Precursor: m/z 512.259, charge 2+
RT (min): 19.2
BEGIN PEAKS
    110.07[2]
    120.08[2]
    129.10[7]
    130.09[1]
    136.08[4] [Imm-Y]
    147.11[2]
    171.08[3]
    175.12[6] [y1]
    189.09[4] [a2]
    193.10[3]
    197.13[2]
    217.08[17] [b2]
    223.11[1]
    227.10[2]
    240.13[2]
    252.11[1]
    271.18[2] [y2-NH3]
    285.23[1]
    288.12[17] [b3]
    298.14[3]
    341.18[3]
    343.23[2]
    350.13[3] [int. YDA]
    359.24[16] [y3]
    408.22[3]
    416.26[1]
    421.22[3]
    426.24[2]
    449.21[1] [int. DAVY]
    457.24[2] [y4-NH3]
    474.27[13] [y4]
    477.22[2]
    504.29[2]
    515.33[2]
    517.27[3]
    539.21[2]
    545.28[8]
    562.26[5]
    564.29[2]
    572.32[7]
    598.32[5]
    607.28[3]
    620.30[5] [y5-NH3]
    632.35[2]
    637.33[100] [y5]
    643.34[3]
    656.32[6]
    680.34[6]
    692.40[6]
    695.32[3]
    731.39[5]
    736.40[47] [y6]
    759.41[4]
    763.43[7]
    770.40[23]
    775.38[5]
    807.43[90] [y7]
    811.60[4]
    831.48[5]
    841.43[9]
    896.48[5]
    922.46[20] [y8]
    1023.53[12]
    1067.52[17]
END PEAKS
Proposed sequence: TDAVYDAIR - 99%
PTMs: none
Calculated mass: 1022.5033 Da
Share of listed intensity explained: 62%
Cleavages seen: 7 of 8
Protein match: Eukaryotic translation initiation factor 3 subunit C (CHLRE_04g217550v5, A0A2K3DTD5)
Protein positions: 431-439
Organism: Chlamydomonas reinhardtii

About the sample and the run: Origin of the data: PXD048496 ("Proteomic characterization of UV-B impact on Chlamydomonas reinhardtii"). The biological source of the sample is Chlamydomonas reinhardtii. Sample conditions: material: cells, membrane-enriched pellet; treatment: control (UV-B blocked); time: 16 h; medium: High Salt Medium. Proteins were cut into peptides with trypsin. Mass spectrometer used: Q Exactive HF.